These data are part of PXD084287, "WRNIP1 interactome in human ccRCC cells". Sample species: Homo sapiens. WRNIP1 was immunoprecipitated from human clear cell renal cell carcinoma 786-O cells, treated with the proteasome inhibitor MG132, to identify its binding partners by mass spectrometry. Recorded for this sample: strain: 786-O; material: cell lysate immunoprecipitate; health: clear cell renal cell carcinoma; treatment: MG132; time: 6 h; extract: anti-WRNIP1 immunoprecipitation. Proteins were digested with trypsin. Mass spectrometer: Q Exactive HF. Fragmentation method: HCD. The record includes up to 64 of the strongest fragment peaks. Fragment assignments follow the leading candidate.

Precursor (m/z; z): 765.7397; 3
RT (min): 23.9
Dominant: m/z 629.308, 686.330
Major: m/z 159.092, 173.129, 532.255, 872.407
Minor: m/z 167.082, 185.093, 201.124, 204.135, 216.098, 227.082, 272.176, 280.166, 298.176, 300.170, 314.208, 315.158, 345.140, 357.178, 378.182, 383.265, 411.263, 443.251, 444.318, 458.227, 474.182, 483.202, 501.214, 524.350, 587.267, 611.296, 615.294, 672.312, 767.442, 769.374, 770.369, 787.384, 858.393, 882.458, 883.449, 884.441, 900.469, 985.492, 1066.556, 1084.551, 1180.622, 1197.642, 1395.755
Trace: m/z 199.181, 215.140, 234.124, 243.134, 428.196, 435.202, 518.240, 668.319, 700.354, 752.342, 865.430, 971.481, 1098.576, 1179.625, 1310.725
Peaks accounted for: 204.135 y2; 378.182 y3; 435.202 y4; 532.255 y5; 629.308 y6; 315.158 y6(2+); 686.330 y7; 872.407 y8; 985.492 y9; 1098.576 y10; 1395.755 y13; 201.124 b2; 314.208 b3; 443.251 b4; 787.384 b7; 900.469 b8; 1084.551 b10; 1197.642 b11; 1310.725 b12; 428.196 y8-NH3(2+); 769.374 b7-H2O; 882.458 b8-H2O; 883.449 b8-NH3; 1179.625 b11-H2O; 173.129 a2; 167.082 int. PS-H2O; 185.093 int. PS; 215.140 int. LE-CO; 216.098 int. TN; 243.134 int. LE; 272.176 int. LW-CO; 280.166 int. IPS-H2O; 298.176 int. IPS; 300.170 int. LW; 345.140 int. ETN; 357.178 int. NEI; 411.263 int. IPSL; 458.227 int. LETN; 474.182 int. ETNE; 483.202 int. PPGC[Propionamide]G; 159.092 immonium W; 1180.622 b11-H2O isotope
Possible peptides: {"SLLETNEIPSLILWGPPGC[Propionamide]GK": "probable, 90%"}
Protein's organism: Homo sapiens; Observed mass: 2294.197 Da; Stretches of unproven order: S1-L2, T5-E7, P9-S10, G20-K21